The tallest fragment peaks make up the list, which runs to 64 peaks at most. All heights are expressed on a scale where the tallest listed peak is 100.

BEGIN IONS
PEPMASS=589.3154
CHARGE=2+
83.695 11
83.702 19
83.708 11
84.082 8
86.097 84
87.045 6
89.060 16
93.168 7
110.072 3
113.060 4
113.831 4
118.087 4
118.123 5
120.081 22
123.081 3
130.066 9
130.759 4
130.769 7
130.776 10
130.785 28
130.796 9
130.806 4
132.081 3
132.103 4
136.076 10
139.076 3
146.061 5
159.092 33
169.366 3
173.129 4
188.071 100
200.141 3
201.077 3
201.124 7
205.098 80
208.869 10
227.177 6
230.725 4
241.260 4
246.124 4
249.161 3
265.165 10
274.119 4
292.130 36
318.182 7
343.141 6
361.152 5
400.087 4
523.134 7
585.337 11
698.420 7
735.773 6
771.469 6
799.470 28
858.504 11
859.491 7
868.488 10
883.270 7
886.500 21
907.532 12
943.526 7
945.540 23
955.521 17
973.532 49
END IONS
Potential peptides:
#1 LSLRDITSSW (0.99)
Modifications: none | Elemental formula: C52H84N14O17 | Mass error: +2.0 ppm | Intensity explained: 50% | Bond coverage: 6 of 9 | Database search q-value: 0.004 | Protein: Heparan-alpha-glucosaminide N-acetyltransferase (HGSNAT, Q68CP4) | Protein's organism: Homo sapiens | Order not shown by the fragments: L1-S2, L3-D5
Peak annotations: y1 at 205.098; y2 at 292.130; b2 at 201.124; b5 at 585.337; b6 at 698.420; b7 at 799.470; b8 at 886.500; b9 at 973.532; y2-18 at 274.119; y3-18 at 361.152; b8-18 at 868.488; b9-18 at 955.521; a2 at 173.129; a7 at 771.469; a8 at 858.504; a9 at 945.540; immonium L/I at 86.097; immonium W at 159.092

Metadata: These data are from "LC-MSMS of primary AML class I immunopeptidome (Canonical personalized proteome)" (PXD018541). organism=Homo sapiens. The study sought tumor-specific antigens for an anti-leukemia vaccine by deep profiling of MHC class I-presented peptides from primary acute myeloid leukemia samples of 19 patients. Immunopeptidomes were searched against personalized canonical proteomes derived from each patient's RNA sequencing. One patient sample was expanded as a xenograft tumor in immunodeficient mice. Conditions of this sample: material: leukemic blasts; clinical group: acute myeloid leukemia; extract: MHC class I peptides. Sample preparation did not include digestion with a protease. The data come from Q Exactive HF.